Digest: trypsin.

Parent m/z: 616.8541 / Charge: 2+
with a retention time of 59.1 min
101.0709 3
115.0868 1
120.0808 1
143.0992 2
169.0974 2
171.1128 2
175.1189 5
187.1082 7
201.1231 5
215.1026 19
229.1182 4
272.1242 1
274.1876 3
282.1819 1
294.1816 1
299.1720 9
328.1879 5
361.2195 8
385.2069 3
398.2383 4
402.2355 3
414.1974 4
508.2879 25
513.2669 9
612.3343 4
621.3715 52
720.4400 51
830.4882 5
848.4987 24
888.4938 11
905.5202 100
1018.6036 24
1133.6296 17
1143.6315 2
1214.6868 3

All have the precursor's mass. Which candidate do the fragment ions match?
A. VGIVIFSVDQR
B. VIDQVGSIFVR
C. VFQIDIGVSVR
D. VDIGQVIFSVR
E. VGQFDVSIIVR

D - VDIGQVIFSVR. Match counts for b and y ions: 2 for A, 7 for B, 4 for C, 15 for D and 3 for E.

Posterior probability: 0.99
Fragment matches: y8 (905.5202); y5 (621.3715); y6 (720.4400); y4 (508.2879); y7 (848.4987); y9 (1018.6036); b2 (215.1026); y10 (1133.6296); y8-NH3 (888.4938); int. IGQ (299.1720); b5 (513.2669); y3 (361.2195); a2 (187.1082); int. DI-CO (201.1231); b3 (328.1879); y1 (175.1189); y7-H2O (830.4882); b6 (612.3343); int. DIGQ (414.1974); int. DI (229.1182); int. IGQV (398.2383); b4 (385.2069); y2 (274.1876); immonium Q (101.0709); int. IG (171.1128); immonium F (120.0808)